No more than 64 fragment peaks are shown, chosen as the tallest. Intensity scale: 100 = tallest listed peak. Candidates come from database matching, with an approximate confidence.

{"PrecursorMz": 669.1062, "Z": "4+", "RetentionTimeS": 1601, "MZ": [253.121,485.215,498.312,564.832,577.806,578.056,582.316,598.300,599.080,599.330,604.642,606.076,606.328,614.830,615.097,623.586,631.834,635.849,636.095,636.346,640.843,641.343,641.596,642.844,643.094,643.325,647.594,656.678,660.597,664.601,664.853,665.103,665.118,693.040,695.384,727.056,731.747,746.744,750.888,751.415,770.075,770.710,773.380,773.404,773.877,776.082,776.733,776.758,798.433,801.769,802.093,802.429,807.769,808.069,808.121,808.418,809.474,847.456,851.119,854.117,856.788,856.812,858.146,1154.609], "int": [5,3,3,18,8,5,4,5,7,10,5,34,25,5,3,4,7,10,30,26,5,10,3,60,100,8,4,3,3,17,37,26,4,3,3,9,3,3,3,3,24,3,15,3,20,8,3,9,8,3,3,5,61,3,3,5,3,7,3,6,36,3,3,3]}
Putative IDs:
- [+42.0106]-AAYHIRQYQEKDHKRVLELFS: 90%
Formula: C121H185N35O34; Precursor error: +5.0 ppm; Species: Mus musculus; Order not fixed by the main ion series: A2-Y3, R6-D12, H13-L17
Marked peaks: y2 at 253.121, b4 at 485.215, y9²⁺ at 564.832, y18⁴⁺ at 582.316, b5 at 598.300, y20⁴⁺ at 640.843, parent-H2O⁴⁺ at 664.601, parent-NH3⁴⁺ at 664.853, parent-NH3⁴⁺ M+1 at 665.103, b17³⁺ at 727.056, b18³⁺ at 770.075, b12²⁺ at 773.380, b12²⁺ M+1 at 773.877, y18³⁺ at 776.082, b19³⁺ at 807.769, y20³⁺ at 854.117, b20³⁺ at 856.788, b18²⁺ at 1154.609

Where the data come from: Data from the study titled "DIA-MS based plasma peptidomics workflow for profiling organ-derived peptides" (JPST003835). Material from Mus musculus was analysed. The sample: material: liver; extract: endogenous peptide extract. Prep note: protease digestion skipped. Spectra were acquired on timsTOF HT.